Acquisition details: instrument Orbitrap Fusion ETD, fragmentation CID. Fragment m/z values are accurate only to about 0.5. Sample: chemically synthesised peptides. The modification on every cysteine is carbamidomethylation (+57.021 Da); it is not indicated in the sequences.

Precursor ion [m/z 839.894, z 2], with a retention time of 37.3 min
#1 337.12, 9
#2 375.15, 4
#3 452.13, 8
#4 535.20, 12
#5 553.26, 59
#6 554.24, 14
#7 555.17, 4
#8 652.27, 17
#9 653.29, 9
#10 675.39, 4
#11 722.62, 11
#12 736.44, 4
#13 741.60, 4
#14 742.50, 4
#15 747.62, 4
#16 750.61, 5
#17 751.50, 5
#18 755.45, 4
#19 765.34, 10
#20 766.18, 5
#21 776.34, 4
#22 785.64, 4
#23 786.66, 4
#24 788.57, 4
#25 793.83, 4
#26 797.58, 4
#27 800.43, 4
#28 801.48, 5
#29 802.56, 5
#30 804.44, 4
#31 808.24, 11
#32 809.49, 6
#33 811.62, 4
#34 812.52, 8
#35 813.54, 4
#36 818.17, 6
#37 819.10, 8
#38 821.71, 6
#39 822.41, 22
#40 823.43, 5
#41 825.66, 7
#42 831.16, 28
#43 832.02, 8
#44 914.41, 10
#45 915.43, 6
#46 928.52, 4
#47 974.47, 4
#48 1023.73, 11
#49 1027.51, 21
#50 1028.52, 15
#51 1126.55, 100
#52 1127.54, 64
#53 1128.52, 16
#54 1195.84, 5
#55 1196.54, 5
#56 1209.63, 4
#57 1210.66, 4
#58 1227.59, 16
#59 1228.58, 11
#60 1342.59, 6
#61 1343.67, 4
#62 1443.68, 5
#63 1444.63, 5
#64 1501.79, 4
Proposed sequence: SAQFEHTLLVTDTGC (near certain, 99%)
Elemental formula: C71H111N19O26S
Theoretical neutral mass: 1677.7668 Da
Stretches of unproven order: S1-T7, G14-C15
Explained peaks: b(10) (1126.55), b(10) isotope (1127.54), y(5) (553.26), parent-H2O++ (831.16), b(9) (1027.51), y(6) (652.27), b(11) (1227.59), b(9) isotope (1028.52), y(5) isotope (554.24), a(5) or y(5)-H2O (535.20), b(13)++ (722.62), b(11) isotope (1228.58), y(7) (765.34), b(8) (914.41), y(3) (337.12), y(6) isotope (653.29), y(4) (452.13), b(12) (1342.59), b(8) isotope (915.43), y(7) isotope (766.18), b(7) (801.48), b(13) isotope (1444.63), b(13) (1443.68), b(12) isotope (1343.67), b(11)-H2O (1209.63)